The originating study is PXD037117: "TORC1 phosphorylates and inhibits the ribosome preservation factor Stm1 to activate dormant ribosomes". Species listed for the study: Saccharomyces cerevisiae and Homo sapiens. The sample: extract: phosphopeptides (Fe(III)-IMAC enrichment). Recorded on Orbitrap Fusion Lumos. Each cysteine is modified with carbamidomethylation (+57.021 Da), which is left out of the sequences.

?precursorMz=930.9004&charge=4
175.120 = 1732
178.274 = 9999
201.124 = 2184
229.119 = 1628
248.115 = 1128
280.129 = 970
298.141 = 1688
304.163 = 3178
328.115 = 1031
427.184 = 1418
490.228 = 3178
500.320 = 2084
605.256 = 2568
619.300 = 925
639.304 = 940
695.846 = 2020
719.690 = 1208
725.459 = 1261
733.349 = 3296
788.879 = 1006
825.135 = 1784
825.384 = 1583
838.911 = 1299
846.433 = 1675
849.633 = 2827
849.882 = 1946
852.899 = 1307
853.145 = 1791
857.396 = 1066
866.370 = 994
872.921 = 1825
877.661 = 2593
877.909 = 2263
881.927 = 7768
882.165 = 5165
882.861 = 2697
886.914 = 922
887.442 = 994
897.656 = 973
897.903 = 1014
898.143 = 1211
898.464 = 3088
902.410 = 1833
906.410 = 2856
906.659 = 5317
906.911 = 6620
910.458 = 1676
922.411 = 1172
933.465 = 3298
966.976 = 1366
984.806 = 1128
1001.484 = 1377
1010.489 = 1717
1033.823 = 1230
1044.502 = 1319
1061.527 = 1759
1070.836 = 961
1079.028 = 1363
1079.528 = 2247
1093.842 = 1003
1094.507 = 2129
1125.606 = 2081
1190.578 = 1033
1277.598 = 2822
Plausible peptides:
- VES(+79.97)EES(+79.97)GDEEGKKHSSGIVADLSEQSLKDGEER, probability 0.75
- VES(+79.97)EESGDEEGKKHS(+79.97)SGIVADLSEQSLKDGEER, probability 0.10
- VES(+79.97)EESGDEEGKKHSS(+79.97)GIVADLSEQSLKDGEER, probability 0.05
Too few site-determining ions to place the modification firmly.
Annotated peaks (top candidate): 175.120 y1, 201.124 a2, 229.119 b2, 298.141 b3-H3PO4, 304.163 y2, 427.184 b4-H3PO4, 490.228 y4, 605.256 y5, 639.304 y11^2, 695.846 y12^2, 719.690 y20^3, 733.349 y6, 788.879 y14^2, 846.433 y7, 906.410 prec-H3PO4^4, 906.659 prec-H3PO4^4+i, 906.911 prec-H3PO4^4+2i, 933.465 y8, 966.976 y18^2, 1001.484 y19-H2O^2, 1010.489 y19^2, 1044.502 y9-NH3, 1061.527 y9, 1079.028 y20^2, 1079.528 y20^2+i, 1190.578 y10, 1277.598 y11